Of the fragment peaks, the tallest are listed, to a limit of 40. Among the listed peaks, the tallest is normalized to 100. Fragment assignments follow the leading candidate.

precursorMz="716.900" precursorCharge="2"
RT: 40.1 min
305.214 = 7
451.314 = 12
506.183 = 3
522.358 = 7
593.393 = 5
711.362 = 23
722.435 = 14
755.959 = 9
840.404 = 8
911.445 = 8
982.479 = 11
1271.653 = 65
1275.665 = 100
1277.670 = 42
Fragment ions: {"522.358": "y2 +AK[TMTpro]", "593.393": "y3 +A", "722.435": "y4 +E", "711.362": "b4", "840.404": "b5 +E", "911.445": "b6 +A", "982.479": "b7 +A", "305.214": "tag ion"}
Peptide matches:
  [TMTpro]-GSFDEAAK[TMTpro]	near certain, 99%
Intensity explained: 27% | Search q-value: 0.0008 | Taxon: Homo sapiens | Measured neutral mass: 1431.785 Da

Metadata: Taxonomy: Homo sapiens. Recorded for this sample: run type: fraction series; extract: whole proteome (no phospho-enrichment); tmt channels: vehicle (DMSO) or ALK inhibitor (AL1), monoculture or coculture with fibroblasts, 4 replicates each; fraction: 11. Proteins were subjected to digestion with trypsin. The spectra were recorded on Q Exactive.